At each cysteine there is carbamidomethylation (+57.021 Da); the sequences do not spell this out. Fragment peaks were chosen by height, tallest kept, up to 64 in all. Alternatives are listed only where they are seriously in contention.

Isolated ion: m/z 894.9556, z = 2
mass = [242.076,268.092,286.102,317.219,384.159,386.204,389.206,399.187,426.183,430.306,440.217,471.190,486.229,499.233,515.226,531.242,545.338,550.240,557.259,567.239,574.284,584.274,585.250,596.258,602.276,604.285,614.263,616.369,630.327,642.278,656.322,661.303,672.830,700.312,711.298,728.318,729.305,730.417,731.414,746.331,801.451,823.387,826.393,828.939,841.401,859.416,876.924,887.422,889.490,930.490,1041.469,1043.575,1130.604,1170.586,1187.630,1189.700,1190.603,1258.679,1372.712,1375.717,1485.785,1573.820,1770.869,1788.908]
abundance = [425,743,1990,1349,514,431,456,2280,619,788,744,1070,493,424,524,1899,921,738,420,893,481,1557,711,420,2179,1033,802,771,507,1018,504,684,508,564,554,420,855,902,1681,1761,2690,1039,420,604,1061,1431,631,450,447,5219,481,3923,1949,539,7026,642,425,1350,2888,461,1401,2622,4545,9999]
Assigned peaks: [(1788.908, "precursor"), (1187.630, "y12"), (930.490, "y9"), (1043.575, "y10"), (1372.712, "y14"), (801.451, "y8"), (399.187, "b4-H2O"), (602.276, "b6"), (286.102, "b3-H2O"), (1130.604, "y11"), (531.242, "b5"), (746.331, "b8"), (584.274, "b6-H2O"), (859.416, "b9"), (1485.785, "y15"), (1258.679, "y13"), (317.219, "y3"), (841.401, "b9-H2O"), (642.278, "b7-NH3"), (545.338, "y5"), (730.417, "y7"), (729.305, "b8-NH3"), (430.306, "y4"), (616.369, "y6"), (585.250, "b6-NH3"), (828.939, "y17-NH3++"), (1170.586, "y12-NH3"), (1041.469, "b11-H2O"), (574.284, "a6"), (386.204, "internal SINA"), (728.318, "b8-H2O")]
Assignment: DTSINAGSIEANADLLGK
ID confidence: secure
Modifications: none | Calculated mass: 1787.8901 Da | Mass error: +3.6 ppm | Matched intensity: 69% | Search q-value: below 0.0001 | From protein: Hydrogenase (NiFe) small subunit HydA (Fjoh_3906, A5FD04) | Observed mass: 1787.897 Da | Residues whose order the peaks leave open: D1-S3, L16-K18

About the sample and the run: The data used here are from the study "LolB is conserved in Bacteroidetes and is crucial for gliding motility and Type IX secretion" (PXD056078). The sample was taken from Flavobacterium johnsoniae. Proteolytic enzyme: trypsin. The instrument used was timsTOF Pro.